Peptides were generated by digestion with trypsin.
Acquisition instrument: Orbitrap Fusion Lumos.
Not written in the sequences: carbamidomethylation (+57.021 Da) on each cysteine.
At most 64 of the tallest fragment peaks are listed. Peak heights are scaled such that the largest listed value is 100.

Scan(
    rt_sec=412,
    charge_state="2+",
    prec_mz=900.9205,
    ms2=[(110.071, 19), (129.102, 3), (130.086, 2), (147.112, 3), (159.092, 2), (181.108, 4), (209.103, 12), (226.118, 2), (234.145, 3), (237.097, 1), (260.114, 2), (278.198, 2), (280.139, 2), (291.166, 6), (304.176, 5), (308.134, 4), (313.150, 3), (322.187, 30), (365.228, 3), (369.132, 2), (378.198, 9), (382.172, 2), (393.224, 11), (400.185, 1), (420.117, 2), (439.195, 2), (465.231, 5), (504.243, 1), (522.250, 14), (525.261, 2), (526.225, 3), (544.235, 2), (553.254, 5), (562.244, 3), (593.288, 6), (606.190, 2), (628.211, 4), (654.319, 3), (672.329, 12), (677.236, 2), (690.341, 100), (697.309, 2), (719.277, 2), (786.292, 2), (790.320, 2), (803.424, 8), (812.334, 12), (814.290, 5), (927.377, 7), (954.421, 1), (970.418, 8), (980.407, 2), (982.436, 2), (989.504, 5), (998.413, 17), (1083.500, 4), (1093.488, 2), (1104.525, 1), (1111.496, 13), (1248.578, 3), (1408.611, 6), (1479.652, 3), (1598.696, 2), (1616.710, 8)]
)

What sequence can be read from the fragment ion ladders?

The precursor ion (m/z 900.9205, charge 2+) has a neutral mass of 1799.826 Da.

Beginning at water plus a proton (19.018), read the y ions from the C-terminus:
y1 147.112: +128.094 = K
y2 234.145: +87.033 = S
y3 291.166: +57.021 = G
y4 378.198: +87.032 = S
y5 465.231: +87.033 = S
y6 522.250: +57.019 = G
y7 593.288: +71.038 = A
y8 690.341: +97.053 = P
y9 803.424: +113.083 = L/I
y10 989.504: +186.080 = W
y11 1104.525: +115.021 = D
y13 1248.578: +144.053 = a gap that could be G + S
y14 1408.611: +160.033 = C(+57.02)
y15 1479.652: +71.041 = A
y16 1616.710: +137.058 = H
Spacing between the final y ion and MH+: 184.12 = a gap that could be A + L/I

Reading from the N-terminal end, the b series starts at a proton (1.007):
b(n) 322.187: +321.180 = a gap, not read here
b(n) 393.224: +71.037 = A
b(n) 553.254: +160.030 = C(+57.02)
b(n) 697.309: +144.055 = a gap that could be G + S
b(n) 812.334: +115.025 = D
b(n) 998.413: +186.079 = W
b(n) 1111.496: +113.083 = L/I

Together the steps give (184.12 Da)HAC(144.055 Da)DWLPAGSSGSK, with each open stretch written as its mass. L stands for leucine or isoleucine, which have the same mass.

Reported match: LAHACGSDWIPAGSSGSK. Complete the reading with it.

184.12 = LA (calculated 184.121)
144.055 = GS (calculated 144.053)
Total: 1799.826 Da calculated, 1799.826 Da from the precursor.

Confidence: confident, 99%
What each peak is:
  110.07 Imm-H
  129.10 y(1)-H2O
  130.09 y(1)-NH3
  147.11 y(1)
  159.09 Imm-W
  181.11 internal AH-CO
  209.10 internal AH
  226.12 internal PAG
  234.15 y(2)
  280.14 internal AHA
  291.17 y(3)
  304.18 b(3)-H2O
  313.15 internal PAGS
  322.19 b(3)
  365.23 a(4)
  369.13 internal HAC
  378.20 y(4)
  393.22 b(4)
  400.19 internal PAGSS
  420.12 internal CGSD
  465.23 y(5)
  504.24 y(6)-H2O
  522.25 y(6)
  525.26 a(5)
  553.25 b(5)
  593.29 y(7)
  672.33 y(8)-H2O
  690.34 y(8)
  697.31 b(7)
  803.42 y(9)
  812.33 b(8)
  970.42 a(9)
  980.41 b(9)-H2O
  989.50 y(10)
  998.41 b(9)
  1083.50 a(10)
  1093.49 b(10)-H2O
  1104.53 y(11)
  1111.50 b(10)
  1248.58 y(13)
  1408.61 y(14)
  1479.65 y(15)
  1598.70 y(16)-H2O
  1616.71 y(16)